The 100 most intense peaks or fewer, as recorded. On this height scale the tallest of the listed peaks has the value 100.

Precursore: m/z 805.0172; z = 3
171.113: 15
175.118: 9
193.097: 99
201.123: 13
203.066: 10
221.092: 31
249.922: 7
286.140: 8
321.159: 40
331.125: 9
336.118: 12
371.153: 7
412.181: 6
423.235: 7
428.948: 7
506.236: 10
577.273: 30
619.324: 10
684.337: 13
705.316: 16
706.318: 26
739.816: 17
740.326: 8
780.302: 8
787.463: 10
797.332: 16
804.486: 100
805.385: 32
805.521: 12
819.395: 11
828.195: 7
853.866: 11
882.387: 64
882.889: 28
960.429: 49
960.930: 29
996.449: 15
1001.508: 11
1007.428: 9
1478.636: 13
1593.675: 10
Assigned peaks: 321.159: y(2) +C[Propionamide]K; 506.236: y(4) +NA; 577.273: y(5) +A; 706.318: y(6) +E; 1007.428: y(8) +DW; 1478.636: y(13); 739.816: y(13)²⁺; 1593.675: y(14) +D; 797.332: y(14)²⁺; 853.866: y(15)²⁺ +L; 882.387: y(16)²⁺ +G; 960.429: y(18)²⁺ +GV; 221.092: b(2) +GY; 336.118: b(3) +D; 193.097: a(2); 171.113: GL internal; 203.066: DS internal; 286.140: GLD internal; 331.125: DSAG internal; 882.889: y(16)²⁺ iso1; 960.930: y(18)²⁺ iso1
Top hit: GYDSAGVGLDGGNDKDWEANAC[Propionamide]K [75%]; none of these [25%]

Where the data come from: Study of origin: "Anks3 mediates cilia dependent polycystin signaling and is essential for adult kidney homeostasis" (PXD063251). Sample source (organism): Mus musculus. Recorded for this sample: strain: Pkd1 flox/flox; Pax8rtTA; TetOCre; material: primary kidney cell culture; extract: anti-Anks3 immunoprecipitate, 75 kDa gel band. The proteins underwent trypsin digestion. Mass spectrometer: Q Exactive Plus.